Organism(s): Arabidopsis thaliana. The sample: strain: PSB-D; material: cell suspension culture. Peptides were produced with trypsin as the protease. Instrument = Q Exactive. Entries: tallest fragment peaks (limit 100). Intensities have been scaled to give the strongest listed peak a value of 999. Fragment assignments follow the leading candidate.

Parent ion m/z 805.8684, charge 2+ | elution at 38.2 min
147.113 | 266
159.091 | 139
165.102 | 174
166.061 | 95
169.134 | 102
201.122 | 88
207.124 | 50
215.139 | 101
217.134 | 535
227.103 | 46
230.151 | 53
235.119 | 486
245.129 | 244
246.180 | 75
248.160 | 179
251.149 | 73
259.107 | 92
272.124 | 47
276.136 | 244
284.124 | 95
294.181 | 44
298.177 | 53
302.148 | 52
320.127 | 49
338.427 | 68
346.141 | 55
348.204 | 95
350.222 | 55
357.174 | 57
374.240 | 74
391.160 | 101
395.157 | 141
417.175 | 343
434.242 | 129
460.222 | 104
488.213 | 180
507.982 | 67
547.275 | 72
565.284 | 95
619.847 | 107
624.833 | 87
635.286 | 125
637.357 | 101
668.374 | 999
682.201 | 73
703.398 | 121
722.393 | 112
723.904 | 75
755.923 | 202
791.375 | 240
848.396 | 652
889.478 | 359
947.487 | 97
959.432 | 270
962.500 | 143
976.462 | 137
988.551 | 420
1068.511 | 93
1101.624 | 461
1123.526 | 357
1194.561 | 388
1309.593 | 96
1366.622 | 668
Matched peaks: {"147.113": "y1 +K", "248.160": "y2 +T", "434.242": "y3 +W", "565.284": "y4 +M", "791.375": "y6 +PE", "848.396": "y7 +G", "976.462": "y8 +Q", "1123.526": "y9 +F", "1194.561": "y10 +A", "1309.593": "y11 +D", "1366.622": "y12 +G", "245.129": "b2 +PF", "302.148": "b3 +G", "417.175": "b4 +D", "488.213": "b5 +A", "635.286": "b6 +F", "230.151": "y2-18", "547.275": "y4-18", "959.432": "y8-17", "217.134": "a2", "460.222": "a5", "227.103": "internal PE", "276.136": "internal FQ", "284.124": "internal GPE", "391.160": "internal FGDA", "159.091": "imm(W)"}
Possible identities:
* PFGDAFQGPEMWTK: 0.99
Modifications: none
Monoisotopic mass: 1609.7235 Da
Backbone bonds with an ion: 11 of 13
Neutral mass: 1609.722 Da
Order taken from the database: P1-F2, P9-E10